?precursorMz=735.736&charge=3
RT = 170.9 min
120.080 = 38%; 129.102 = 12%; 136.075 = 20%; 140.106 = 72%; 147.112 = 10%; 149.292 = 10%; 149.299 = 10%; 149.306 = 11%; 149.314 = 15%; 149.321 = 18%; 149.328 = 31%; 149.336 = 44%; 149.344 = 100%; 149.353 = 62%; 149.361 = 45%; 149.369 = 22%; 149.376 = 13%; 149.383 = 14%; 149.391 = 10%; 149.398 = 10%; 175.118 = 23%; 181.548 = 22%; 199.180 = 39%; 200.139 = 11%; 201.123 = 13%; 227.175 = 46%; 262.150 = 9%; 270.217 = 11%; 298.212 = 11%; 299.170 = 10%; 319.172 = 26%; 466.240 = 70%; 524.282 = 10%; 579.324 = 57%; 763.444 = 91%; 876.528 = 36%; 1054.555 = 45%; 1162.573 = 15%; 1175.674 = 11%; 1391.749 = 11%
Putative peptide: ILIANTGMDTDK(prop)IK(prop)IFGSR
Probability correct: 0.90
PTMs: propionylation on K12 and propionylation on K14; Formula: C98H165N25O30S; Protein: T-complex protein 1 subunit beta (CCT2, P78371); Taxon: Homo sapiens
Fragment assignments:
120.080 = 38% = imm F; 129.102 = 12% = unknown; 136.075 = 20% = unknown; 140.106 = 72% = unknown; 147.112 = 10% = unknown; 149.292 = 10% = unknown; 149.299 = 10% = unknown; 149.306 = 11% = unknown; 149.314 = 15% = unknown; 149.321 = 18% = unknown; 149.328 = 31% = unknown; 149.336 = 44% = unknown; 149.344 = 100% = unknown; 149.353 = 62% = unknown; 149.361 = 45% = unknown; 149.369 = 22% = unknown; 149.376 = 13% = unknown; 149.383 = 14% = unknown; 149.391 = 10% = unknown; 149.398 = 10% = unknown; 175.118 = 23% = y1; 181.548 = 22% = unknown; 199.180 = 39% = a2; 200.139 = 11% = unknown; 201.123 = 13% = unknown; 227.175 = 46% = b2; 262.150 = 9% = y2; 270.217 = 11% = internal-K(prop)I-CO; 298.212 = 11% = internal-K(prop)I; 299.170 = 10% = internal-IAN; 319.172 = 26% = y3; 466.240 = 70% = y4; 524.282 = 10% = unknown; 579.324 = 57% = y5; 763.444 = 91% = y6; 876.528 = 36% = y7; 1054.555 = 45% = unknown; 1162.573 = 15% = unknown; 1175.674 = 11% = y9; 1391.749 = 11% = y11

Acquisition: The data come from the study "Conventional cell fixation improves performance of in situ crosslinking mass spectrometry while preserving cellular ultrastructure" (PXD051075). Species in the dataset: Escherichia coli and Homo sapiens. Experimental condition: strain: A549; material: cells; treatment: 4% formaldehyde fixation; dose: 1 mM labeling reagent; time: 30 min labeling; medium: Ham's F-12K with 10% FBS. Cleaved with trypsin. Instrument = Orbitrap Eclipse; fragmentation = HCD.